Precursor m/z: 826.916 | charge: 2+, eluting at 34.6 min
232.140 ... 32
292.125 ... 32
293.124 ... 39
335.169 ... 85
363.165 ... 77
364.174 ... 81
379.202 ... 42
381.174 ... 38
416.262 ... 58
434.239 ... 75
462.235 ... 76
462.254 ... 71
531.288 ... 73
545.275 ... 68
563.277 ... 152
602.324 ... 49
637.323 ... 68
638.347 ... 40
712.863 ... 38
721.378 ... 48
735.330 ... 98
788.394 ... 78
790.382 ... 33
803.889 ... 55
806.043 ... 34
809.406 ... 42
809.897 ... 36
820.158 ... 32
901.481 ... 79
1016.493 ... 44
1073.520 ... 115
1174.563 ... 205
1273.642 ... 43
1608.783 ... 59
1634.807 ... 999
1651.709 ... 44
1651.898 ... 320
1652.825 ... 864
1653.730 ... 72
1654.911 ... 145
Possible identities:
* QT(-h2o)PAVTGDLADADALGR (confidence 0.85)
Mods: dehydration on T2; Theoretical neutral mass: 1651.8166 Da; Bond coverage: 11 of 16; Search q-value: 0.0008; Protein's organism: Caulobacter vibrioides; Measured neutral mass: 1651.817 Da; Residues whose order the peaks leave open: Q1-T2, P3-A4, A10-D11, A14-L15, G16-R17
Identified fragments:
232.140	y2
292.125	b3-NH3
363.165	b4-NH3
416.262	y4
462.235	b5-NH3
531.288	y5
563.277	b6-NH3
602.324	y6
637.323	b7
712.863	y15-NH3++
721.378	y15++
735.330	b8-NH3
788.394	y8
901.481	y9
1016.493	y10
1073.520	y11
1174.563	y12
1273.642	y13
1652.825	precursor

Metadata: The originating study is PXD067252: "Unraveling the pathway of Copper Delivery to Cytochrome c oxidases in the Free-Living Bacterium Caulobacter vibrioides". The sample was taken from Caulobacter vibrioides NA1000. Recorded for this sample: strain: NA1000; material: whole cells. Proteins were subjected to digestion with trypsin. The mass spectrometer was timsTOF Pro.